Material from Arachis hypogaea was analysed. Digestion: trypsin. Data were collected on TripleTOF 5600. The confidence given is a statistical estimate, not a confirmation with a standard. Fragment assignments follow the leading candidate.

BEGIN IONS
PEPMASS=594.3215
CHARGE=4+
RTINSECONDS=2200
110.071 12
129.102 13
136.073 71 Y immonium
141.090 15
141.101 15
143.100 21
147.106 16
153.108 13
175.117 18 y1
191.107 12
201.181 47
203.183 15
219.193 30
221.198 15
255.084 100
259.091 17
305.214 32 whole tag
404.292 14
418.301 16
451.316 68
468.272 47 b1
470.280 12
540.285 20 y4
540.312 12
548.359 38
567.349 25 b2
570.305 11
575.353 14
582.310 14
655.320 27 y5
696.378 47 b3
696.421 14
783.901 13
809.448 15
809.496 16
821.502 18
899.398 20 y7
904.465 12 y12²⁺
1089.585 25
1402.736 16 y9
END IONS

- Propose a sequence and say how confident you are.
  (itraq8)-YVELYAK(itraq8)DEDAFFR
Posterior probability: 99%

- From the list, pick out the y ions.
  y1, y4, y5, y7, y9 and y12.

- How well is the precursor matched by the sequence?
  With a calculated m/z of 594.3189, the error comes to +4.3 ppm.

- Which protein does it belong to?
  L-ascorbate peroxidase (Ahy_A03g016422, A0A445A8F3), residues 218 to 231.

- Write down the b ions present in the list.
  b1, b2 and b3.